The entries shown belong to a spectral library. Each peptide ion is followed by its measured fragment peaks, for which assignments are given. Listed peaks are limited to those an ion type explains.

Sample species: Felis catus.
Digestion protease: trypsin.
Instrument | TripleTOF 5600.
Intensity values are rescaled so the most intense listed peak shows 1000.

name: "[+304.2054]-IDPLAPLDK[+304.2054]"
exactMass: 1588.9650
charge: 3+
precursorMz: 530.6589
mzs: [305.212, 418.287, 451.317, 533.320, 566.341, 630.367, 679.436, 743.447, 776.472]
intensities: [350, 216, 550, 1000, 211, 99, 140, 66, 148]
ann: ["cleaved tag", "b1", "y1", "b2", "y2", "b3", "y3", "b4", "y4"]
Confidence: 99%

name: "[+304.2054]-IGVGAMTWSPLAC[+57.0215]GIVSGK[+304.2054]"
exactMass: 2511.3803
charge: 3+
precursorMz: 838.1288
mzs: [159.093, 418.291, 451.313, 508.331, 574.379, 694.438, 702.439, 833.494, 916.523, 934.534, 1095.590, 1120.632, 1189.617, 1207.658]
intensities: [972, 522, 1000, 347, 496, 695, 305, 521, 580, 637, 232, 232, 612, 347]
ann: ["imm W", "b1", "y1", "y2", "b3", "y4", "b5", "b6", "b7-H2O", "b7", "y8", "b8", "b9-H2O", "b9"]
Confidence: 99%

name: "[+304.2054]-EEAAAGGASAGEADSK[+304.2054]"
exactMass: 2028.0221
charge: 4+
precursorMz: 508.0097
mzs: [102.055, 186.086, 257.126, 258.106, 434.258, 451.317, 535.303, 538.349, 563.305, 616.320, 634.335, 635.378, 653.381, 705.360, 724.423, 776.405, 890.439, 892.465, 961.472]
intensities: [183, 215, 122, 122, 687, 634, 317, 888, 1000, 134, 179, 115, 378, 699, 215, 187, 232, 134, 159]
ann: ["imm E", "internal AGG", "internal AAGG", "internal AGE", "b1", "y1", "a2", "y2", "b2", "b3-H2O", "b3", "y3-H2O", "y3", "b4", "y4", "b5", "b7", "y6-H2O", "b8"]
Confidence: 99%

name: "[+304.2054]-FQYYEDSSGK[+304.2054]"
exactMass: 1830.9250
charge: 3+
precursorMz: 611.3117
mzs: [136.076, 157.061, 175.070, 203.068, 293.114, 299.140, 305.211, 327.134, 408.139, 424.283, 451.316, 452.280, 508.337, 552.348, 580.337, 595.364, 682.400, 715.413, 726.369, 743.399, 779.413, 1035.496]
intensities: [1000, 23, 28, 24, 65, 88, 172, 29, 41, 108, 166, 639, 382, 72, 912, 172, 109, 186, 24, 501, 25, 32]
ann: ["imm Y", "internal SS-H2O", "internal SS", "internal DS", "internal YE", "internal YY-CO", "cleaved tag", "internal YY", "internal YED", "a1", "y1", "b1", "y2", "a2", "b2", "y3", "y4", "a3", "b3-NH3", "b3", "y5-H2O", "b5"]
Confidence: 99%